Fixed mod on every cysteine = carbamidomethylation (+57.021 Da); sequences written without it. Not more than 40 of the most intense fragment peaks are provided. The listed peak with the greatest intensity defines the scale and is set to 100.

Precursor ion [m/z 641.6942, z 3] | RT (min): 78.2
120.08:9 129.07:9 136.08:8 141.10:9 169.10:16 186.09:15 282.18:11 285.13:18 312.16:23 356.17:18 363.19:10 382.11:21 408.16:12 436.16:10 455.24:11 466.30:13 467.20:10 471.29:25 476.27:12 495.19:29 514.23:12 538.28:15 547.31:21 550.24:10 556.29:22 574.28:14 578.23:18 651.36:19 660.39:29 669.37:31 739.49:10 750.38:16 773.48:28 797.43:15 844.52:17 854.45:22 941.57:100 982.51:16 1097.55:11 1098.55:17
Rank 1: FHAVTLQGQPAILALSEK - 0.99
Share of listed intensity explained: 69% | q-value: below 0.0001 | Protein: Splicing factor 3b, subunit 3, putative (TGME49_230960, A0A125YIG4) | Precursor neutral mass: 1922.061 Da | Residues the ladder does not order: F1-H2, S16-K18
Matched peaks: imm(F) 120.08, int PA-CO 141.10, int PA 169.10, int QG 186.09, int PAI 282.18, b_2 285.13, b_3 356.17, y_3 363.19, b_4 455.24, int PAILA 466.30, y_9++ 471.29, y_4 476.27, b_5-H2O 538.28, y_5 547.31, b_5 556.29, b_6-H2O 651.36, y_6 660.39, b_6 669.37, y_7 773.48, b_7 797.43, y_8 844.52, b_8 854.45, y_9 941.57, b_9 982.51

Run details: The sample material stems from Toxoplasma gondii ME49. The proteins underwent trypsin digestion. Which instrument? Orbitrap Eclipse.